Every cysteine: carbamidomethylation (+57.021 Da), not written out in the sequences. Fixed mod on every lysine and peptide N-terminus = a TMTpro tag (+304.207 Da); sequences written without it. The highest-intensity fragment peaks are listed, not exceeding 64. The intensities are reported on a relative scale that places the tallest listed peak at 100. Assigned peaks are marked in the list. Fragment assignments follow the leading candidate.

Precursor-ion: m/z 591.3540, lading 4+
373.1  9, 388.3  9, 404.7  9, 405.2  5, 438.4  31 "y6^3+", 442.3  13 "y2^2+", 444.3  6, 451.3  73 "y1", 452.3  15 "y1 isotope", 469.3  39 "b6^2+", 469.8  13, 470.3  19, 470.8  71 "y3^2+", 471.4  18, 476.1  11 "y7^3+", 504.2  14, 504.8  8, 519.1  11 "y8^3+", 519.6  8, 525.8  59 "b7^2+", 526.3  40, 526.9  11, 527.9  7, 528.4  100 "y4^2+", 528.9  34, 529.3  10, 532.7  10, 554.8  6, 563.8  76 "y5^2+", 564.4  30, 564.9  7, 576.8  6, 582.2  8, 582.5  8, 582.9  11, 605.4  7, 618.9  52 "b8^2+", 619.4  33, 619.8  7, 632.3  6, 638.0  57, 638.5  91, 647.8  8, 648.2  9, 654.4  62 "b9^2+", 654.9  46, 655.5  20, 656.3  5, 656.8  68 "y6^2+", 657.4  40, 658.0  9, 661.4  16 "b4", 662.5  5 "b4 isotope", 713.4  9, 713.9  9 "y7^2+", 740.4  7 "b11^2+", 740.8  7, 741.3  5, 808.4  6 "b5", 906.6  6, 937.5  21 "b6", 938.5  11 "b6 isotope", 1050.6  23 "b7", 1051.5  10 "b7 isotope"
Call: GTVVFEIWADGKK
Reliability: 0.99
Mods: only the fixed ones
Elemental formula: C92[13C]21H179N19[15N]6O28
Monoisotopic mass: 2361.3878 Da
Intensity explained: 54%
Cleavages seen: 9 of 12
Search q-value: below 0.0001
Taxon: Streptomyces formicae
Residues the ladder does not order: G1-V4

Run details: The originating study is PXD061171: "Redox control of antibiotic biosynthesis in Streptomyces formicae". The analysed material came from Streptomyces formicae. The sample: material: whole-cell biomass; medium: SFM agar; time: 5 days growth. The sample was digested using trypsin. These are CID spectra acquired on Orbitrap Eclipse. MS2 resolution: low (0.5 m/z tolerance).